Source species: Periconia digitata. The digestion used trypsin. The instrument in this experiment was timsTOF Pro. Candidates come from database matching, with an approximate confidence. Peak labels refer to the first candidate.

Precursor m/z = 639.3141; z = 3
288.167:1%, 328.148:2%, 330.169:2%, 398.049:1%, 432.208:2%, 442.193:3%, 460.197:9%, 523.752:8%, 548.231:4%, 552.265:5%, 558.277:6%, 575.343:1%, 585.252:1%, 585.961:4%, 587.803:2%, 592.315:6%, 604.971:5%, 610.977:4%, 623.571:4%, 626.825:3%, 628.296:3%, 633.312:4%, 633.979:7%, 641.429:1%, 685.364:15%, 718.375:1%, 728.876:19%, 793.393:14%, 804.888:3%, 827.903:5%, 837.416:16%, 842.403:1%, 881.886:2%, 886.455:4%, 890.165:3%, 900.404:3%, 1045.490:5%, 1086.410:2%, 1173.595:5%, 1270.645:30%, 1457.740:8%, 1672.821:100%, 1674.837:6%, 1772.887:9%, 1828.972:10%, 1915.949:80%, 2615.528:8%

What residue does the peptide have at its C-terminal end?
K = lysine.

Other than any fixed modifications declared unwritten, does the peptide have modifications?
No reportable modification.

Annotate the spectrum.
575.343 (y5), 1045.490 (y9), 1173.595 (y10 +K), 1270.645 (y11 +P), 685.364 (y12(2+) +V), 728.876 (y13(2+) +S), 793.393 (y14(2+) +E), 1672.821 (y15 +S), 558.277 (y15(3+)), 886.455 (y16(2+) +V), 460.197 (b5), 626.825 (y11-H2O(2+)), 827.903 (y15-H2O(2+)), 442.193 (b5-H2O), 628.296 (b7-H2O), 432.208 (a5), 633.312 (prec-H2O(3+)), 1915.949 (prec)

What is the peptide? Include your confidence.
SGVSESVPKPDEELESVK (0.99)